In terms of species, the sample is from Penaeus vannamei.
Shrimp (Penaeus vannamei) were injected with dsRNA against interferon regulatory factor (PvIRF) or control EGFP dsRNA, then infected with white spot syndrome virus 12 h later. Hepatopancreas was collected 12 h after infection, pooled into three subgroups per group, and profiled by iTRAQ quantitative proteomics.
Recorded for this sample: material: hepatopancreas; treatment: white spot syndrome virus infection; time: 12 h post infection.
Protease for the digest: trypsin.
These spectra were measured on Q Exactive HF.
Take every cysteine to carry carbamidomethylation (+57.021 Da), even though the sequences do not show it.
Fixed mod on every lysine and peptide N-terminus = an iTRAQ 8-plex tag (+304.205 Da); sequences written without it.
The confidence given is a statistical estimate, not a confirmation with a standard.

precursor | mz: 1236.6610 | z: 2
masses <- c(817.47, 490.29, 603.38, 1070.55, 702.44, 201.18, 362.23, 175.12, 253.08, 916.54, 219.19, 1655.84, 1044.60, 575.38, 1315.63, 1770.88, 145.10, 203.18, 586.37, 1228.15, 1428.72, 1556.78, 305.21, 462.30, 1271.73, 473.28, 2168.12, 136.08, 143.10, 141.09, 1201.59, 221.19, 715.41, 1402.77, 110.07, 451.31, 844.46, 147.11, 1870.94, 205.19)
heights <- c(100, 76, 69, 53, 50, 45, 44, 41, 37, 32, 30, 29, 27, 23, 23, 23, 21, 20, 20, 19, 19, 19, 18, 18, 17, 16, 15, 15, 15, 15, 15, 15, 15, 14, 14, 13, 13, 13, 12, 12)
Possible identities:
#1 GQLVDVQLNMPEEEIAQVR (confidence 0.99)
Modifications: only the fixed ones
Calculated mass: 2471.2997 Da
Precursor error: +3.1 ppm
Species: Penaeus vannamei
Measured neutral mass: 2471.307 Da
Peak labels:
ion	m/z
y1	175.12
b1	362.23
a2	462.30
y4	473.28
b2	490.29
a3	575.38
y5	586.37
b3	603.38
b4	702.44
y6	715.41
b5	817.47
y7	844.46
b6	916.54
b7	1044.60
y9	1070.55
y10	1201.59
precursor-NH3^2	1228.15
b9	1271.73
y11	1315.63
b10	1402.77
y12	1428.72
y13	1556.78
y14	1655.84
y15	1770.88